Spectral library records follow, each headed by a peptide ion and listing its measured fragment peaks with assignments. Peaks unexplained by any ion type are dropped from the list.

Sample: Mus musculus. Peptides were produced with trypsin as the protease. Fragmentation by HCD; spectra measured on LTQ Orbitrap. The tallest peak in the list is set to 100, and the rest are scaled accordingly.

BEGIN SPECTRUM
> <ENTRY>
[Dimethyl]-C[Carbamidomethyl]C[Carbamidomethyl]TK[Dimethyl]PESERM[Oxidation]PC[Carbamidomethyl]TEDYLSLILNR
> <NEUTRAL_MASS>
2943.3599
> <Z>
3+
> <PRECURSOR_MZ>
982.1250
#peak_mz|Height|annotation
136.076|15|imm. Y
175.119|61|y1
272.136|25|y2-NH3
289.162|12|y2
385.221|15|y3-NH3
402.247|19|y3
515.331|15|y4
628.418|15|y5
715.447|39|y6
828.531|28|y7
991.595|100|y8
1235.661|15|y10
1336.713|31|y11
1593.795|41|y13
END SPECTRUM
Match probability: 90%

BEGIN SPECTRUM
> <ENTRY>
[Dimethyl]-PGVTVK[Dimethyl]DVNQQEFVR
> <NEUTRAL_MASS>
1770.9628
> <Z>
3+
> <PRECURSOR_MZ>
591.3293
#peak_mz|Height|annotation
120.081|12|imm. F
155.118|16|a2
158.093|12|y1-NH3
173.128|21|internal VT-CO
175.119|91|y1
183.112|12|b2
201.123|17|internal VT
257.161|12|y2-NH3
377.229|51|b7++
421.257|21|y3
483.781|19|b9++
547.817|14|b10++
550.304|14|y4
585.659|16|p-NH3+++
611.841|16|b11++
645.845|11|y10++
676.367|14|b12++
678.357|18|y5
695.380|11|y11++
745.902|17|y12++
753.438|11|b7
795.432|15|y13++
806.423|14|y6
815.436|18|y14-NH3++
823.947|100|y14++
920.459|31|y7
966.554|12|b9
1019.529|28|y8
1134.557|39|y9
1290.685|19|y10
END SPECTRUM
Match probability: 90%

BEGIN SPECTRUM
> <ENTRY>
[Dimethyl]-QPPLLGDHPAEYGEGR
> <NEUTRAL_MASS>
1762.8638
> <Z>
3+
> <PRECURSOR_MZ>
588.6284
#peak_mz|Height|annotation
110.071|66|imm. H
129.102|90|a1
136.075|8|imm. Y
158.091|10|y1-NH3
175.119|38|y1
183.148|13|internal PL-CO
211.143|18|internal PL
232.140|35|y2
298.141|10|internal PAE
308.197|11|internal PPL
418.206|9|y4
439.705|9|y8++
496.281|8|internal PLLGD
581.272|32|y5
593.332|22|internal PPLLGD
633.340|10|internal PLLGDH
650.798|13|y12++
710.311|15|y6
755.874|32|y14++
781.345|28|y7
795.896|9|y15-NH3++
804.393|50|y15++
878.399|100|y8
1015.461|60|y9
1187.506|26|y11
1300.611|9|y12
END SPECTRUM
Match probability: 90%

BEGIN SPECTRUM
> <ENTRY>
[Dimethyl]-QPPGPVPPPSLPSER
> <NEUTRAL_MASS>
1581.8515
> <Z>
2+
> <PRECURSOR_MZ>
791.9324
#peak_mz|Height|annotation
129.102|38|a1
158.092|6|y1-NH3
175.119|33|y1
488.244|7|y4
882.477|12|y8
962.496|10|y9-NH3
963.496|11|y9-NH3 iso1
979.522|21|y9
980.530|21|y9 iso1
1232.667|14|y12
1233.671|17|y12 iso1
1329.714|22|y13
1330.722|28|y13 iso1
1408.761|11|b14
1409.752|16|y14-NH3
1426.770|70|y14
1427.767|100|y14 iso1
END SPECTRUM
Match probability: 90%

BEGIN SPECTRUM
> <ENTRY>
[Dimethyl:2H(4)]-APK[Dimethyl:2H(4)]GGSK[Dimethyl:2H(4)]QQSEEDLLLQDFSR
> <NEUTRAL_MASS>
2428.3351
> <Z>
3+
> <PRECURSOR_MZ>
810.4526
#peak_mz|Height|annotation
120.080|9|imm. F
158.091|13|y1-NH3
175.119|40|y1
244.093|8|internal QD
245.124|17|y2-NH3
258.211|10|internal PK[Dimethyl:2H(4)]
262.150|12|y2
357.175|9|internal LQD
362.232|10|internal K[Dimethyl:2H(4)]GGS
372.255|10|internal PK[Dimethyl:2H(4)]GG
392.193|10|y3-NH3
409.220|100|y3
459.285|17|internal PK[Dimethyl:2H(4)]GGS
524.243|17|y4
635.286|9|y5-NH3
652.306|16|y5
710.892|8|b13-H2O++
719.896|23|b13++
765.392|21|y6
878.471|21|y7
991.560|70|y8
1035.032|10|y18++
1106.580|22|y9
1115.107|9|y19++
1115.604|14|y19++ iso1
1154.622|12|y20-H2O++
1155.128|23|y20-NH3++
1163.635|69|y20++
1235.633|18|y10
1364.666|10|y11
1451.699|16|y12
1579.766|8|y13
1690.806|10|y14-NH3
1707.813|10|y14
END SPECTRUM
Match probability: 90%